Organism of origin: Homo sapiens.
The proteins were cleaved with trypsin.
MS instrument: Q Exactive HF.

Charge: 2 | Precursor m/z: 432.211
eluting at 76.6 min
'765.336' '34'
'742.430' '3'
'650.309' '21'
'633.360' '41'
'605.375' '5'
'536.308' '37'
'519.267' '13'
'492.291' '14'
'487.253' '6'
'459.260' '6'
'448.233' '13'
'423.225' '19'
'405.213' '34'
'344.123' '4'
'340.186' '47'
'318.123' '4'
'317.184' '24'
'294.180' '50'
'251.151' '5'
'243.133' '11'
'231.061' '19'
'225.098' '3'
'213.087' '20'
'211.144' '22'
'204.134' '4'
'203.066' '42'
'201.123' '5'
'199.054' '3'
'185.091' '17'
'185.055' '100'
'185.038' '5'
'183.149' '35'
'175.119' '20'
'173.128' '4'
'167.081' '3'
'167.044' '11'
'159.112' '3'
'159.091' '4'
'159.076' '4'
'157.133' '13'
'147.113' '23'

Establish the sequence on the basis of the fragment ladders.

Precursor record: m/z 432.211 | charge 2+ | neutral mass 862.407 Da.

Here is the y series, read from the C-terminus and starting from water plus a proton (19.018):
y1 147.113: +128.095 = K
y2 294.180: +147.067 = F
y3 423.225: +129.045 = E
y4 536.308: +113.083 = L/I
y5 633.360: +97.052 = P
Whole peptide (MH+) minus the last y ion: 230.05 = tentatively D + D

The steps fix {230.05}PLEFK, where a mass stands for residues that they leave open. Any L could be I.

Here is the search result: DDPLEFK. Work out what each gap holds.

- DD: calculated 230.054, observed 230.05
Peptide mass: 862.407 Da (calculated).

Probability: 99%
Assignments: 147.113: y1, 294.180: y2, 423.225: y3, 536.308: y4, 633.360: y5, 317.184: y5 2+, 231.061: b2, 405.213: y3-H2O, 203.066: a2, 340.186: internal-PLE, 487.253: internal-PLEF